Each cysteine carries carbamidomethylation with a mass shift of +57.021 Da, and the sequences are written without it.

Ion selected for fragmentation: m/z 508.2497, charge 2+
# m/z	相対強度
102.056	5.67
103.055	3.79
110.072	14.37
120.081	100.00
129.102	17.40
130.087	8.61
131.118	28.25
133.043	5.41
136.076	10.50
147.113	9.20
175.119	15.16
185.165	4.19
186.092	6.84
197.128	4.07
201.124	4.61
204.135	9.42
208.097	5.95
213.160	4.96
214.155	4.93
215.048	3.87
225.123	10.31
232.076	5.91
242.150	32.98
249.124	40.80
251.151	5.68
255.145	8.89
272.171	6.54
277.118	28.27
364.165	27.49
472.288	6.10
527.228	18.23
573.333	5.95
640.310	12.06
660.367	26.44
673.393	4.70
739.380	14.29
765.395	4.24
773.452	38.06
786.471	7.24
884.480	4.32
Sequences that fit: {"FEVLYCGK": "99%"}
Modifications: only the fixed ones
Molecular formula: C47H70N10O13S
Mass error: +0.4 ppm
Organism: Homo sapiens
Matched peaks:
- imm E, 102.06
- imm F, 120.08
- y1-H2O, 129.10
- y1-NH3, 130.09
- imm C(cam), 133.04
- imm Y, 136.08
- y1, 147.11
- int. VL-CO, 185.17
- y2, 204.14
- int. VL, 213.16
- a2, 249.12
- b2, 277.12
- y3, 364.17
- y4, 527.23
- y5, 640.31
- y6, 739.38

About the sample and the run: Species of origin: Homo sapiens. Protein digestion was performed with trypsin. Fragmentation was done with HCD.